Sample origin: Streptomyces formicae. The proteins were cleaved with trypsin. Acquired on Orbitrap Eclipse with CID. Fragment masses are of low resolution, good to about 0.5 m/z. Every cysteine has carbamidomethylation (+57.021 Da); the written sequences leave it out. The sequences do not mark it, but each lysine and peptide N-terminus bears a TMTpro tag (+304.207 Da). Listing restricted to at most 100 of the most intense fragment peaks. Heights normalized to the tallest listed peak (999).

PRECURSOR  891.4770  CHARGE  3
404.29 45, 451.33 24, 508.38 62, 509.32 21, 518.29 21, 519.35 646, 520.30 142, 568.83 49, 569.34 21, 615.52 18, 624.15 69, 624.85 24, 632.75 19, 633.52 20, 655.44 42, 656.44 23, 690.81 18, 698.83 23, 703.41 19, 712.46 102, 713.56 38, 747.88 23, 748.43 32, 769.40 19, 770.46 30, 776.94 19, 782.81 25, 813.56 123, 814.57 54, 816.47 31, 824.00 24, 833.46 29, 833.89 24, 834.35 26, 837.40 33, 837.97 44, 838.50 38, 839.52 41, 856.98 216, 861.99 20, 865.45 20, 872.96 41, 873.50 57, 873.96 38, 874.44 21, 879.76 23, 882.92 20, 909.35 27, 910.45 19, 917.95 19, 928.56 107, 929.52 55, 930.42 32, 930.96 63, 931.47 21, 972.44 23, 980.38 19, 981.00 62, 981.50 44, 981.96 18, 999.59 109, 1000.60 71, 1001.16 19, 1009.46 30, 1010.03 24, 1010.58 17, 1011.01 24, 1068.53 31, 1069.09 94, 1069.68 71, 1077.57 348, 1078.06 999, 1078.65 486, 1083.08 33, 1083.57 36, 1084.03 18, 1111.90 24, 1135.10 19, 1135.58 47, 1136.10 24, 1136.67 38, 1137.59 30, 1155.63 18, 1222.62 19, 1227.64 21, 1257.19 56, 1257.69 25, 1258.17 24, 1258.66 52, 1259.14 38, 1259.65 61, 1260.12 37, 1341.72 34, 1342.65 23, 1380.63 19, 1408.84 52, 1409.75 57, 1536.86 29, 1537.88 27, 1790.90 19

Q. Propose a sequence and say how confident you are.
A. {"VDPPGLPELADQHADTGFGK": 0.99}

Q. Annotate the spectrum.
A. [(404.29, "b1"), (451.33, "y1"), (508.38, "y2"), (509.32, "y2 isotope"), (519.35, "b2"), (520.30, "b2 isotope"), (568.83, "y8++"), (655.44, "y3"), (656.44, "y3 isotope"), (712.46, "y4"), (770.46, "b5"), (813.56, "y5"), (814.57, "y5 isotope"), (872.96, "b14++"), (928.56, "y6"), (929.52, "y6 isotope"), (999.59, "y7"), (1078.06, "y18++"), (1083.08, "b18++"), (1408.84, "b11"), (1409.75, "b11 isotope"), (1536.86, "b12"), (1537.88, "b12 isotope")]

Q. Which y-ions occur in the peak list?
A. y1, y2, y3, y4, y5, y6, y7, y8 and y18.

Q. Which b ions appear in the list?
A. b1, b2, b5, b11, b12, b14 and b18.